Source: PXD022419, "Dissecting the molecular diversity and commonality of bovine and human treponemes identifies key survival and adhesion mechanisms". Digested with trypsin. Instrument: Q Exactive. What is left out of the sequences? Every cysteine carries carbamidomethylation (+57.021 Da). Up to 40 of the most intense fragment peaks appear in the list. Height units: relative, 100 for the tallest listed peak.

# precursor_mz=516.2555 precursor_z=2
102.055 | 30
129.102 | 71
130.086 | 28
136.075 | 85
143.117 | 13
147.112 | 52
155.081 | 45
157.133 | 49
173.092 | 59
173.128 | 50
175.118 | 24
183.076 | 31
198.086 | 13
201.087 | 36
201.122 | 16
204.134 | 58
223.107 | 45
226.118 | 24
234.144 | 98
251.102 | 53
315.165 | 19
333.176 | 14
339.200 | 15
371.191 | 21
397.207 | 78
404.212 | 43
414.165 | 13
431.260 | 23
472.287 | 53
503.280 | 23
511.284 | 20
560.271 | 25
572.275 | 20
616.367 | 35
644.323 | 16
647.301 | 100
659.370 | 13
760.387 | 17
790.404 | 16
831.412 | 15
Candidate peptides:
- EAAISYYSK - 99%
Elemental formula: C47H70N10O16
Mass error: -0.7 ppm
Share of listed intensity explained: 61%
Cleavages seen: 7 of 8
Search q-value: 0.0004
Protein: DUF2225 domain-containing protein (HMPREF9195_01828, A0AA87TED6)
Location: 12-20
Stretches of unproven order: E1-A2
Peak annotations: a1 102.055; y1-H2O 129.102; y1-NH3 130.086; Y immonium 136.075; y1 147.112; a2 173.092; internal-IS-CO 173.128; b2-H2O 183.076; b2 201.087; internal-IS 201.122; internal-SY-CO 223.107; y2 234.144; internal-SY 251.102; y3 397.207; internal-SYY 414.165; y4 560.271; y5 647.301; y6 760.387
Further peaks fit a co-eluting peptide: QSSILVAEGK, charge 2, m/z 516.29; its peaks: y2 204.134; y3 333.176; y4 404.212; y5 503.280; y6 616.367